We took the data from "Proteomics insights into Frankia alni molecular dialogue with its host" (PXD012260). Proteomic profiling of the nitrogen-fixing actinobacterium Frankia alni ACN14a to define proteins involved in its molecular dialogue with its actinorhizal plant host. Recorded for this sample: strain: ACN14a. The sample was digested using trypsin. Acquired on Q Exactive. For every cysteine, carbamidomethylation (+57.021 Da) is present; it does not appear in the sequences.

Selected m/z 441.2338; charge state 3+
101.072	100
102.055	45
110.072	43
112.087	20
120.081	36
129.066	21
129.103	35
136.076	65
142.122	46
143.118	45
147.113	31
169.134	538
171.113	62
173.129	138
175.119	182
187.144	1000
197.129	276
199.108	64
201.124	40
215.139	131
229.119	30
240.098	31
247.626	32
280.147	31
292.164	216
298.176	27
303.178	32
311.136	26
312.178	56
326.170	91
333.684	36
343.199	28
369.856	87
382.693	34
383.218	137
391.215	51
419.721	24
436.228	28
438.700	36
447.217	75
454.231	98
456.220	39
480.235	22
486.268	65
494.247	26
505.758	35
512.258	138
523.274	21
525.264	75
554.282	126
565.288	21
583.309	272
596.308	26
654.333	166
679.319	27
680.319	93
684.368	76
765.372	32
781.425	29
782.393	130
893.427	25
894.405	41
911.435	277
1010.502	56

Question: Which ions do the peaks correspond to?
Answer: 101.072 (imm Q); 102.055 (imm E); 110.072 (imm H); 112.087 (imm R-NH3); 175.119 (y1); 187.144 (a2); 197.129 (b2-H2O); 201.124 (int. VE-CO); 215.139 (b2); 229.119 (int. VE); 247.626 (y4-H2O^2); 312.178 (y2); 326.170 (int. PVE); 369.856 (y10^3); 382.693 (y7-H2O^2); 383.218 (y3); 447.217 (y8-H2O^2); 454.231 (int. PVEQ); 456.220 (y8^2); 494.247 (y4-H2O); 505.758 (y9^2); 512.258 (y4); 525.264 (int. PVEQA); 554.282 (y10^2); 565.288 (y5-H2O); 596.308 (int. PVEQAA); 654.333 (y6); 765.372 (y7-NH3); 782.393 (y7); 893.427 (y8-H2O); 894.405 (y8-NH3); 911.435 (y8)

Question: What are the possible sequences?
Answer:
* TIPVEQAAEAHR, probability 99%